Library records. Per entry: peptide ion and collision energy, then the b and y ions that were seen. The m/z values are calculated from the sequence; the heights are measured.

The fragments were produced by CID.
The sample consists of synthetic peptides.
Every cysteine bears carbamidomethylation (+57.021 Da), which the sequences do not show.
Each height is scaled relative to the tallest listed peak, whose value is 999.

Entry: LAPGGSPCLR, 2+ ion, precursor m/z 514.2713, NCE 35
175.119: 2 y1
185.128: 5 b2
282.181: 1 b3
288.203: 1 y2
339.203: 2 b4
345.174: 1 y6++
396.224: 3 b5
422.211: 999 y8++
448.234: 1 y3
457.729: 11 y9++
483.256: 7 b6
545.286: 10 y4
580.309: 1 b7
632.318: 4 y5
689.340: 6 y6
740.340: 1 b8
746.361: 5 y7
843.414: 21 y8
853.424: 1 b9
914.451: 1 y9

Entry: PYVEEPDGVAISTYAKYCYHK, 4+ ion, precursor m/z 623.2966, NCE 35
203.093: 1 y4+++
224.121: 3 y3++
257.448: 6 y5+++
261.123: 40 b2
284.172: 5 y2
300.146: 8 y6+++
304.136: 4 y4++
360.192: 43 b3
378.180: 22 y8+++
411.862: 10 y9+++
447.235: 17 y3
478.568: 42 y11+++
485.234: 63 y7++
489.234: 60 b4
502.247: 154 y12+++
535.269: 58 y13+++
554.277: 90 y14+++
566.766: 94 y8++
592.619: 20 y15+++
607.266: 70 y4
617.290: 105 y9++
618.277: 11 b5
660.806: 402 y10++
667.984: 9 y17+++
710.998: 21 y18+++
715.330: 15 b6
717.348: 344 y11++
744.021: 92 y19+++
752.866: 999 y12++
770.329: 25 y5
798.375: 30 y20+++
802.401: 50 y13++
830.357: 119 b7
830.911: 119 y14++
860.925: 28 b16++
887.378: 148 b8
888.425: 101 y15++
898.424: 5 y6
936.951: 20 y16++
942.457: 7 b17++
969.461: 49 y7
986.447: 63 b9
1001.472: 13 y17++
1022.472: 1 b18++
1057.484: 57 b10
1065.994: 1 y18++
1104.004: 4 b19++
1115.528: 3 y19++
1132.524: 1 y8
1170.568: 2 b11
1172.533: 1 b20++
1233.572: 1 y9
1358.647: 1 b13

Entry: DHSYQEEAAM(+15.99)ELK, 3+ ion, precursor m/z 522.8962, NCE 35
147.113: 8 y1
195.123: 9 y3++
252.098: 17 b4++
253.093: 36 b2
260.197: 83 y2
304.160: 89 y5++
316.127: 127 b5++
339.678: 220 y6++
340.125: 220 b3
380.648: 233 b6++
389.239: 97 y3
404.199: 104 y7++
445.170: 587 b7++
468.721: 126 y8++
480.688: 999 b8++
503.188: 194 b4
516.207: 328 b9++
532.750: 14 y9++
536.275: 279 y4
589.725: 94 b10++
607.312: 800 y5
614.282: 19 y10++
631.247: 332 b5
654.246: 448 b11++
657.798: 36 y11++
678.349: 887 y6
710.788: 619 b12++
726.327: 16 y12++
760.290: 230 b6
807.392: 186 y7
889.332: 148 b7
936.434: 66 y8
960.369: 57 b8
1031.406: 7 b9
1178.442: 2 b10
1307.484: 5 b11

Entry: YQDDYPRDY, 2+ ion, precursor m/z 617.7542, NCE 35
182.081: 5 y1
292.129: 358 b2
297.108: 13 y2
357.166: 1 y5++
407.156: 86 b3
414.680: 1 y6++
453.209: 44 y3
469.704: 7 b7++
522.183: 173 b4
527.217: 138 b8++
536.223: 87 y8++
550.262: 591 y4
685.246: 147 b5
713.325: 300 y5
782.299: 11 b6
828.352: 164 y6
938.400: 27 b7
943.379: 999 y7
1053.427: 13 b8
1071.438: 19 y8

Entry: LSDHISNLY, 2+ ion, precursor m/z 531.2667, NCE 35
182.081: 379 y1
201.123: 11 b2
227.108: 3 b4++
295.165: 192 y2
316.150: 5 b3
327.166: 1 b6++
384.188: 54 b7++
409.208: 47 y3
431.209: 9 y7++
440.730: 427 b8++
453.209: 41 b4
474.725: 5 y8++
496.240: 71 y4
566.293: 123 b5
609.324: 23 y5
653.325: 76 b6
746.383: 5 y6
767.368: 371 b7
861.410: 26 y7
880.452: 999 b8
948.442: 18 y8

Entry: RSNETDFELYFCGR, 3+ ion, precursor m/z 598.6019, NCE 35
175.119: 5 y1
196.589: 2 y3++
232.140: 50 y2
244.117: 8 b4++
244.140: 8 b2
270.123: 16 y4++
294.640: 4 b5++
351.655: 155 y5++
352.154: 155 b6++
358.183: 5 b3
392.171: 237 y3
408.197: 132 y6++
425.688: 21 b7++
472.718: 31 y7++
487.226: 16 b4
490.209: 444 b8++
539.240: 809 y4
546.253: 37 y8++
546.751: 461 b9++
588.274: 24 b5
628.283: 370 b10++
654.290: 10 y10++
702.303: 999 y5
703.301: 289 b6
718.811: 29 y11++
781.833: 126 b12++
810.343: 17 b13++
815.387: 133 y6
819.349: 3 y13++
850.369: 43 b7
944.429: 20 y7
979.412: 311 b8
1091.498: 5 y8
1092.496: 161 b9
1206.525: 1 y9
1255.559: 20 b10

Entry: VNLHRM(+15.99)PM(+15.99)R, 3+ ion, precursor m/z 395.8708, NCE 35
175.119: 68 y1
210.107: 10 y3++
214.119: 223 b2
283.625: 14 y4++
310.685: 61 b5++
322.154: 34 y2
327.203: 56 b3
361.675: 281 y5++
384.203: 273 b6++
419.207: 62 y3
430.205: 549 y6++
464.262: 161 b4
486.747: 999 y7++
506.247: 33 b8++
543.768: 858 y8++
566.242: 29 y4
620.363: 16 b5
859.403: 6 y6
972.487: 2 y7

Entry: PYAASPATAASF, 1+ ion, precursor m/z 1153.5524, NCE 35
324.155: 4 y3
332.160: 33 b3
403.198: 95 b4
490.230: 141 b5
496.240: 17 y5
567.277: 18 y6
587.282: 83 b6
658.320: 156 b7
664.330: 999 y7
751.362: 228 y8
759.367: 200 b8
822.399: 93 y9
830.404: 359 b9
893.436: 76 y10
901.441: 689 b10
988.473: 567 b11
1056.500: 32 y11

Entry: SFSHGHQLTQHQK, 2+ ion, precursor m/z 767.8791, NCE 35
235.108: 21 b2
275.171: 93 y2
412.230: 131 y3
459.199: 143 b4
516.220: 53 b5
538.783: 26 y9++
540.289: 41 y4
607.313: 495 y10++
641.337: 408 y5
653.279: 214 b6
694.826: 999 b12++
754.421: 118 y6
781.338: 263 b7
882.479: 155 y7
894.422: 297 b8
995.469: 12 b9
1019.538: 230 y8
1076.560: 565 y9
1123.528: 235 b10
1260.587: 252 b11

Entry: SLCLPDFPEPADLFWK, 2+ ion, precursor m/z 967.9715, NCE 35
333.192: 26 y2
361.154: 20 b3
474.238: 21 b4
480.261: 35 y3
593.345: 45 y4
625.316: 3 y10++
686.318: 2 b6
708.372: 30 y5
731.356: 395 y12++
779.409: 3 y6
787.898: 198 y13++
833.386: 44 b7
876.461: 159 y7
924.455: 2 y15++
1005.504: 25 y8
1059.482: 21 b9
1102.557: 641 y9
1227.571: 6 b11
1249.625: 152 y10
1342.598: 1 b12
1364.652: 33 y11
1455.682: 7 b13
1461.705: 999 y12
1574.789: 41 y13
1734.820: 3 y14
1788.830: 5 b15

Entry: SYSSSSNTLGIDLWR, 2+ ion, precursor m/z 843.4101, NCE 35
251.103: 16 b2
338.135: 27 b3
361.198: 126 y2
425.167: 4 b4
436.753: 1 y7++
474.282: 146 y3
512.199: 28 b5
587.814: 3 y10++
589.309: 963 y4
599.231: 16 b6
631.330: 6 y11++
674.846: 52 y12++
702.393: 141 y5
713.274: 39 b7
718.362: 361 y13++
759.415: 999 y6
799.894: 11 y14++
814.321: 92 b8
872.499: 281 y7
927.405: 140 b9
973.547: 161 y8
984.427: 44 b10
1087.589: 169 y9
1097.511: 294 b11
1174.621: 177 y10
1212.538: 92 b12
1261.654: 118 y11
1325.622: 76 b13
1348.686: 68 y12
1435.718: 43 y13
1511.701: 67 b14

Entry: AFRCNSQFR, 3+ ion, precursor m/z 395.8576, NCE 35
161.597: 2 y2++
175.119: 32 y1
188.111: 9 b3++
219.113: 107 b2
225.627: 32 y3++
268.126: 24 b4++
269.143: 101 y4++
322.187: 582 y2
325.147: 110 b5++
326.164: 15 y5++
368.663: 361 b6++
375.214: 108 b3
406.179: 44 y6++
432.693: 87 b7++
450.246: 525 y3
484.230: 999 y7++
506.227: 19 b8++
535.245: 46 b4
537.278: 167 y4
557.764: 164 y8++
649.287: 117 b5
651.321: 23 y5
736.320: 19 b6
811.352: 2 y6
864.378: 2 b7